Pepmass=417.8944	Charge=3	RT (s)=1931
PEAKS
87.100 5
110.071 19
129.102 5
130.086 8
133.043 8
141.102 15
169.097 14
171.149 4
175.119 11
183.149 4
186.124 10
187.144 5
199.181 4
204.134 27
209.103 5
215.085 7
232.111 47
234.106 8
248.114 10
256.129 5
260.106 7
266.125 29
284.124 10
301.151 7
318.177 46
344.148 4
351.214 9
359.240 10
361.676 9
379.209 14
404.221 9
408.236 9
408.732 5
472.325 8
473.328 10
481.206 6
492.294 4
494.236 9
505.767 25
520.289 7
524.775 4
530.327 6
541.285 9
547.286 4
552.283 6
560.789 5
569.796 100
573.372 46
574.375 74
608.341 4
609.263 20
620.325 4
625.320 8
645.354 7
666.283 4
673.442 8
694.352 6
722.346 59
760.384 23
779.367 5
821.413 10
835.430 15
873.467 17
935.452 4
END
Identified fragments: no assignments
Best match: none found

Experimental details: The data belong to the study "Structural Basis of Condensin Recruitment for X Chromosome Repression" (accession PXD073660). Species of origin: Caenorhabditis elegans. Sample conditions: treatment: BS3 cross-linking; dose: 0.5 mM BS3; extract: in-gel trypsin digest of cross-linked bands. The protein sample was treated with trypsin for digestion. The mass spectrometer was Orbitrap Ascend.